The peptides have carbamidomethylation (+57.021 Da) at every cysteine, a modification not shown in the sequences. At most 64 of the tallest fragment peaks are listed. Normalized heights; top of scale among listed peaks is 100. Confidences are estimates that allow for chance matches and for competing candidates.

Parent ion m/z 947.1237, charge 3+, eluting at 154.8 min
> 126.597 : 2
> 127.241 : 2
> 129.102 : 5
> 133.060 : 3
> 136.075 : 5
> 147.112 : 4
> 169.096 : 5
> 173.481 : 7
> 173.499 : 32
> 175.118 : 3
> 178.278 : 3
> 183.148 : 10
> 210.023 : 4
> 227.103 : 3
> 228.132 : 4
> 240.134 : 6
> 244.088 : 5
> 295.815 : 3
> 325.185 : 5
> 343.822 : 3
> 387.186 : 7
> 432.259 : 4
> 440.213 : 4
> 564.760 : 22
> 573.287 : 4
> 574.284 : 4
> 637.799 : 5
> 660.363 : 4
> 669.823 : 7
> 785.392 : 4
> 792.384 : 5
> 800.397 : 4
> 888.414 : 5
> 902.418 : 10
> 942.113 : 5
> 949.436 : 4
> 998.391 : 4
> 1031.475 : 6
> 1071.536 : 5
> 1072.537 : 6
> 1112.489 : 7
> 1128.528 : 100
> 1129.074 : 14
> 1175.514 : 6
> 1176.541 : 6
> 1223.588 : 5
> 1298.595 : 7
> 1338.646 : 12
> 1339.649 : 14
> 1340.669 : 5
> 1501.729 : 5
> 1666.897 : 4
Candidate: EKEPVQDYADVLNPLPECFYAVSR
Probability correct: 90%
Runners-up: none close
Mods: only the fixed ones | Elemental formula: C127H191N31O41S | Calculated mass: 2838.3534 Da | Intensity explained: 56% | Bonds covered: 9 of 23 | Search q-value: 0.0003 | Protein: Signal-transducing adaptor protein 1 (Stap1, Q9JM90) | Position in protein: 163-186
Assigned peaks: y9 = 1128.528 | y9^2+ = 564.760 | y11 isotope = 1339.649 | y11 = 1338.646 | y7 = 902.418 | b3 = 387.186 | y11^2+ = 669.823 | b10 = 1175.514 | y8 = 1031.475 | b2-18 = 240.134 | b11^2+ = 637.799 | y10-18 = 1223.588 | Imm-Y = 136.075 | internal PVQ = 325.185 | b13 = 1501.729 | y4 = 432.259 | internal VQ = 228.132 | internal PVQD = 440.213 | internal EP = 227.103 | y1 = 175.118

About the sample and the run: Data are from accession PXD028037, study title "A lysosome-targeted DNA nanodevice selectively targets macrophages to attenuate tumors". The sample under study is from Mus musculus. Cells lysed in 4% sodium deoxycholate, reduced with DTT, alkylated with iodoacetamide, trypsin digested overnight, SDC removed by TFA precipitation, desalted on Oasis HLB µElution plate; LC-MS/MS on Orbitrap Fusion Lumos. Digest: trypsin. Fragmentation by HCD; spectra measured on Orbitrap Fusion Lumos.